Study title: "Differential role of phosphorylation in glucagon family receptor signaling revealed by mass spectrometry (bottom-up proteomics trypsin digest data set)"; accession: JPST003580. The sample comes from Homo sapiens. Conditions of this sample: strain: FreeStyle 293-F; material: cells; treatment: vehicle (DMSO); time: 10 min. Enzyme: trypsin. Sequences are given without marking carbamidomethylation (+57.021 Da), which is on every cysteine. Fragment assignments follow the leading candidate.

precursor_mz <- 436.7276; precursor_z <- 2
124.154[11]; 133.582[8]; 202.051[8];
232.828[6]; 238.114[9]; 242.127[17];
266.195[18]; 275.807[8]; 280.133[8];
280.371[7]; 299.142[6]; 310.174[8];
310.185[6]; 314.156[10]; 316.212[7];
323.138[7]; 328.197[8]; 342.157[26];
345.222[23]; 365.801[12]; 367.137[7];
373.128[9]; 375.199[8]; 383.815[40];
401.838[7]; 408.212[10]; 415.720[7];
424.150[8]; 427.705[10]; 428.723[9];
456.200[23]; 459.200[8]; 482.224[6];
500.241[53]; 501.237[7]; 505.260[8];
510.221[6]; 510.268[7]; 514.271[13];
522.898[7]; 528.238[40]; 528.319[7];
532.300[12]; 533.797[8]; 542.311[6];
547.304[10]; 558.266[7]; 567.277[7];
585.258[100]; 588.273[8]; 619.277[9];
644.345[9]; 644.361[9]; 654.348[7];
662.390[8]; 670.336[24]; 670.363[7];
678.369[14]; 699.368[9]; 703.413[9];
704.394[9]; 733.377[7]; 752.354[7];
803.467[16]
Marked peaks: 328.197 [y3-NH3] | 345.222 [y3] | 500.241 [a4] | 505.260 [y4] | 510.221 [b4-H2O] | 528.238 [b4] | 585.258 [b5]
Call: RPNCGIR, probability 80%
Measured neutral mass: 871.441 Da